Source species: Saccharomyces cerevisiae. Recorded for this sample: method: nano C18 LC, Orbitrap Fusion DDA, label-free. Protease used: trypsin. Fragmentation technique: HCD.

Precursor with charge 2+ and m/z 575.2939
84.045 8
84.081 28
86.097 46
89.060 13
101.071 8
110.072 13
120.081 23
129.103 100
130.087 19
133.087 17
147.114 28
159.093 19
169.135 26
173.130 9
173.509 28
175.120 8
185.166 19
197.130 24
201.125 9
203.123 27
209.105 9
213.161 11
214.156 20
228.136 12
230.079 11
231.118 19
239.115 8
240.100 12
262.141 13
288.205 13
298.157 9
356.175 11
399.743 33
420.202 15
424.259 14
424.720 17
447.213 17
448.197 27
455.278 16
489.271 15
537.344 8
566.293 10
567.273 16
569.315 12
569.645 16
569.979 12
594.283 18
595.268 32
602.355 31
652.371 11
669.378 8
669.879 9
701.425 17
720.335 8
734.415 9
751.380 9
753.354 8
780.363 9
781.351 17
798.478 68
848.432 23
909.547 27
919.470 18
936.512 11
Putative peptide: MVAPSFNDIR
Chance of being right: 99%
PTMs: none; Molecular formula: C50H80N14O15S; Monoisotopic mass: 1148.5648 Da; Precursor error: +7.3 ppm; Explained intensity: 18%; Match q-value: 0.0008; Precursor neutral mass: 1148.573 Da; Residues the ladder does not order: M1-V2, S5-D8
Assigned peaks:
m/z 175.120: y1
m/z 288.205: y2
m/z 751.380: y6
m/z 848.432: y7
m/z 424.720: y7^2
m/z 919.470: y8
m/z 231.118: b2
m/z 203.123: a2
m/z 566.293: p-18^2
m/z 86.097: Imm-L/I
m/z 120.081: Imm-F